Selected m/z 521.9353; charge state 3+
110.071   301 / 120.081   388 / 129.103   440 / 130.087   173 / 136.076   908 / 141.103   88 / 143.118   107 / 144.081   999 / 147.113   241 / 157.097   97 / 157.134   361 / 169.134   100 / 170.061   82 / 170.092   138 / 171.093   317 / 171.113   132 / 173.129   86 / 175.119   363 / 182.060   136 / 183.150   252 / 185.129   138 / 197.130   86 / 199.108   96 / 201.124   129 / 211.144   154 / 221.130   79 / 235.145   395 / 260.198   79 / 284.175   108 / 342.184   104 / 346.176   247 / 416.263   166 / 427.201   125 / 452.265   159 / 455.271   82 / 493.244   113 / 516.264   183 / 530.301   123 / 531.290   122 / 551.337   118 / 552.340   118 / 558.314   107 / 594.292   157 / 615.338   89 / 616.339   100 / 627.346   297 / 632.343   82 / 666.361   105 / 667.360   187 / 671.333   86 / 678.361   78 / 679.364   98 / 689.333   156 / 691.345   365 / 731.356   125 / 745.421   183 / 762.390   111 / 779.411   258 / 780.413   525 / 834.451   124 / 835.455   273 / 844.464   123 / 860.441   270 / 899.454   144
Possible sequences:
1. ISMPIM(ox)IAPTAM(ox)QK - 0.75
2. ISM(ox)PIMIAPTAM(ox)QK - 0.25
Same sequence; the site is what is uncertain.
Fragment matches under the best match: y1-H2O = 129.103 | y1-NH3 = 130.087 | y1 = 147.113 | a2 = 173.129 | b2 = 201.124 | y6(2+) = 346.176 | y4 = 493.244 | precursor-NH3(3+) = 516.264 | y5 = 594.292 | y6-CH4SO = 627.346 | b6 = 689.333 | y6 = 691.345

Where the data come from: The proteins were cleaved with trypsin. Fragmentation: HCD.